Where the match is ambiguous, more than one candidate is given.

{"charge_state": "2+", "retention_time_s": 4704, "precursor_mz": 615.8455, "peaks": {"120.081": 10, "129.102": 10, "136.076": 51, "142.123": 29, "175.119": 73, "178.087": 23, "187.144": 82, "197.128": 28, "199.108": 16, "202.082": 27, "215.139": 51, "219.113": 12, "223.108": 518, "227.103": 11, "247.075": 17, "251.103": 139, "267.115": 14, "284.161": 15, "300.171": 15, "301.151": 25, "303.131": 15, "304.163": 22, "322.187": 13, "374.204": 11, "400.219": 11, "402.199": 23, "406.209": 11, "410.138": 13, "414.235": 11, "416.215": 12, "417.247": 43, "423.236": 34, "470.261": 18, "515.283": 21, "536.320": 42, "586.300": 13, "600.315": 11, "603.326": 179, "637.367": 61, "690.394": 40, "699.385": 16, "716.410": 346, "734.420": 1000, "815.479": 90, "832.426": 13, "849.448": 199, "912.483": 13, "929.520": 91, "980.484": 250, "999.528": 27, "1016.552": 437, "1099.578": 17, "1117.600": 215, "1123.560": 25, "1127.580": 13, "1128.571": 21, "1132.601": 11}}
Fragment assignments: 175.119 y1 +R, 304.163 y2 +E, 417.247 y3 +I, 603.326 y4 +W, 716.410 y5 +L, 815.479 y6 +V, 929.520 y7 +N, 1016.552 y8 +S, 1117.600 y9 +T, 215.139 b2 +IT, 416.215 b4 +SN, 515.283 b5 +V, 400.219 y3-NH3, 586.300 y4-NH3, 699.385 y5-NH3, 999.528 y8-NH3, 197.128 b2-H2O, 284.161 b3-H2O, 187.144 a2, 301.151 int(SNV), 303.131 int(TSN), 402.199 int(TSNV), 414.235 int(SNVL)
Top candidate: ITSNVLWIER (prob. 0.99)
Formula: C56H91N15O16
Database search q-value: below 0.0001
Source protein: Peptidase S1 domain-containing protein (g.1350, A0A1B6G4D0)
Residues: 490-499
Precursor neutral mass: 1229.676 Da
Order not shown by the fragments: none
Further peaks fit a co-eluting peptide: SYMDPTLTFR, 2+, precursor 615.79. Ions: 251.103 b2, 322.187 y2, 423.236 y3, 536.320 y4, 637.367 y5, 734.420 y6, 849.448 y7, 980.484 y8

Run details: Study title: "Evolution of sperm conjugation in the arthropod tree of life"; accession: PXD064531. Sample conditions: organism: Cuerna striata; material: spermatostyles (pooled from several males); extract: SDS-PAGE gel slice, in-gel tryptic digest; fraction: gel slice 2. The protease used was trypsin. Tandem mass spectra were obtained on Orbitrap Fusion Lumos.